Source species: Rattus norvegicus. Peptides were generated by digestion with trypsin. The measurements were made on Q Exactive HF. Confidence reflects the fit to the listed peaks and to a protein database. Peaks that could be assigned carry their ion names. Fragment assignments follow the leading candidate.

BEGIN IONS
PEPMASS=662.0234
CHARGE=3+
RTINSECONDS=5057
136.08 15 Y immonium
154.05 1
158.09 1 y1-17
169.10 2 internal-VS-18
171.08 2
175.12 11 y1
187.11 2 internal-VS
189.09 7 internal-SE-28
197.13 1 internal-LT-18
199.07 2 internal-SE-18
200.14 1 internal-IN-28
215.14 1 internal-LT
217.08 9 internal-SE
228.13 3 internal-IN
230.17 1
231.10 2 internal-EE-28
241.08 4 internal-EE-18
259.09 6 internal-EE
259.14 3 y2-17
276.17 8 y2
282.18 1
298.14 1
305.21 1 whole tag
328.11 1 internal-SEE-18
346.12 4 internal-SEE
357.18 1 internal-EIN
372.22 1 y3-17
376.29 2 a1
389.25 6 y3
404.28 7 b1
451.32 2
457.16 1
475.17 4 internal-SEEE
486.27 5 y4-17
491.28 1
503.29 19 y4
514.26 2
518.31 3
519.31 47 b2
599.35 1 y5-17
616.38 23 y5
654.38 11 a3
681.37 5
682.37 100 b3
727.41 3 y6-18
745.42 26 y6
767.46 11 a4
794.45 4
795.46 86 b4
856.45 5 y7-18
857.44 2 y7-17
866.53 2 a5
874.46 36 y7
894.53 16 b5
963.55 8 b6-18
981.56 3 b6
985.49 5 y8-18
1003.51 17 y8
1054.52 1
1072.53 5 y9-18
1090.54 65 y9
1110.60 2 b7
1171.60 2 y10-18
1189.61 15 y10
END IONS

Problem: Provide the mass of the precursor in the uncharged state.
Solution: The m/z less the proton mass (1.00728), all multiplied by 3, is 1983.048 Da.

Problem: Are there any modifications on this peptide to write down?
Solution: Yes. To report: a TMTpro tag on the N-terminus.

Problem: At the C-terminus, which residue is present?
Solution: Arginine (R)

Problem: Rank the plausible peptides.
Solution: {"[+304.2071]-VDYLVSEEEINLTR": "near certain"}

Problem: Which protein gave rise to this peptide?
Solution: Synaptojanin-2-binding protein (Synj2bp, Q9WVJ4), residues 5 to 18.

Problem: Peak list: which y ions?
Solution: y1, y2, y3, y4, y5, y6, y7, y8, y9 and y10.